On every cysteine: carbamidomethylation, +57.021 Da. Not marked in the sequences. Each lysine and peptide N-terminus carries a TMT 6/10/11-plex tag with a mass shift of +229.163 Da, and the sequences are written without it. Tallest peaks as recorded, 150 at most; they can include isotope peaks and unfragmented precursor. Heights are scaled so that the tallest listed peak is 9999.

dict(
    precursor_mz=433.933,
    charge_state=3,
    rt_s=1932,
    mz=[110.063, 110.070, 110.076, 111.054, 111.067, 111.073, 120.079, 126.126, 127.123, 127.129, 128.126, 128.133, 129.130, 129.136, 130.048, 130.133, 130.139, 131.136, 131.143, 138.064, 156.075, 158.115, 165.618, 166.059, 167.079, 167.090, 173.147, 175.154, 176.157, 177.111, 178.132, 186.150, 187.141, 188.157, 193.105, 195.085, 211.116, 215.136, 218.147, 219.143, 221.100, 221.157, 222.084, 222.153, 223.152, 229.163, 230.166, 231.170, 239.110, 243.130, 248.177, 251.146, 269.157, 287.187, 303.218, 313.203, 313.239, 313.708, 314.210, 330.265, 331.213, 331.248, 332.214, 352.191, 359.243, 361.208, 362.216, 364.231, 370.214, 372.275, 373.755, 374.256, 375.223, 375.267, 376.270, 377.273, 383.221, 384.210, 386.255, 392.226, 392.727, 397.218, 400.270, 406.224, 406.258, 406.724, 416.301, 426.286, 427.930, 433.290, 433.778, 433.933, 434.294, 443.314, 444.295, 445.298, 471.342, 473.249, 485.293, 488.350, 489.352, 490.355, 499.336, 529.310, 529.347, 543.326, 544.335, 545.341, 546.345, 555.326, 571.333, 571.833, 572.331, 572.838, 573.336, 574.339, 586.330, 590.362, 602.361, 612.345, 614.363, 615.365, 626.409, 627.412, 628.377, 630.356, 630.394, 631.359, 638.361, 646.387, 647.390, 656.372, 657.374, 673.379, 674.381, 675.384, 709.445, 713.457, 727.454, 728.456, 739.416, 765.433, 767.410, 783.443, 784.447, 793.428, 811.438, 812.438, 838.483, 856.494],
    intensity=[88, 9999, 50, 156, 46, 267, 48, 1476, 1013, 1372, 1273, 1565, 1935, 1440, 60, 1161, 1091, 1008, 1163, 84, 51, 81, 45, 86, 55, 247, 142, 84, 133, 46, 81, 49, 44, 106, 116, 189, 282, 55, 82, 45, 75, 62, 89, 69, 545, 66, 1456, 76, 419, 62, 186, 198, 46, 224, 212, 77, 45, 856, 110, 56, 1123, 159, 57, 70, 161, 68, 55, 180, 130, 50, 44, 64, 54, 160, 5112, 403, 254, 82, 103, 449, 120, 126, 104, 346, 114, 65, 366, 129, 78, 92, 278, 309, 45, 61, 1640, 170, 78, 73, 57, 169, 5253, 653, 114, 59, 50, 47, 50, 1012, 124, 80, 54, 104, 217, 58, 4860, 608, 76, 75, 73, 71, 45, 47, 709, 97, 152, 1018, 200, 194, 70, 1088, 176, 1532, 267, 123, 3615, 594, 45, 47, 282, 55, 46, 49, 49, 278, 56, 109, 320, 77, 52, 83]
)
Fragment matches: 376.270 y1, 489.352 y2, 626.409 y3, 313.708 y3²⁺, 727.454 y4, 364.231 y4²⁺, 856.494 y5, 485.293 y6²⁺, 331.213 b1, 444.295 b2, 573.336 b3, 674.381 b4, 811.438 b5, 406.224 b5²⁺, 359.243 y1-NH3, 471.342 y2-H2O, 709.445 y4-H2O, 838.483 y5-H2O, 426.286 b2-H2O, 555.326 b3-H2O, 656.372 b4-H2O, 793.428 b5-H2O, 397.218 b5-H2O²⁺, 303.218 a1, 416.301 a2, 545.341 a3, 646.387 a4, 783.443 a5, 427.930 precursor-H2O³⁺, 433.933 precursor³⁺, 211.116 internal TH-CO, 215.136 internal LE-CO, 221.100 internal TH-H2O, 223.152 internal HI-CO, 239.110 internal TH, 243.130 internal LE, 251.146 internal HI, 352.191 internal THI, 110.070 immonium H, 230.166 cleaved tag, 126.126 reporter, 127.123 reporter, 127.129 reporter, 128.126 reporter, 128.133 reporter, 129.130 reporter, 129.136 reporter, 130.133 reporter, 130.139 reporter, 131.136 reporter, 131.143 reporter, 231.170 cleaved tag iso1, 314.210 y3²⁺ iso1, 332.214 b1 iso1, 377.273 y1 iso1, 406.724 b5²⁺ iso1, 445.298 b2 iso1, 490.355 y2 iso1, 546.345 a3 iso1, 574.339 b3 iso1, 627.412 y3 iso1, 647.390 a4 iso1, 657.374 b4-H2O iso1, 675.384 b4 iso1, 728.456 y4 iso1, 784.447 a5 iso1, 812.438 b5 iso1
Peptide: TLETHIK - near certain, 99%
Modifications: only the fixed ones; Intensity explained: 87%; Cleavages seen: 6 of 6; From protein: Activity-dependent neuroprotector homeobox protein (Adnp, Q9Z103); Location: 120-126; Protein's organism: Mus musculus; Neutral mass: 1298.777 Da; Order taken from the database: none

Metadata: Species sampled: Mus musculus. The study tests whether sitagliptin, an antidiabetic drug, reduces L-dopa-induced dyskinesia in a mouse model of Parkinson's disease made by unilateral 6-OHDA lesion. Lesioned mice received L-dopa with vehicle or with sitagliptin for 11 days, and striatal proteomes were compared by TMT 11-plex labelling with high-pH fractionation. Conditions of this sample: run type: fraction series; material: striatum; mixed conditions: vehicle + L-dopa and sitagliptin + L-dopa; fraction: fraction 01. The proteins underwent trypsin digestion. Data were collected with HCD fragmentation on Orbitrap Exploris 240.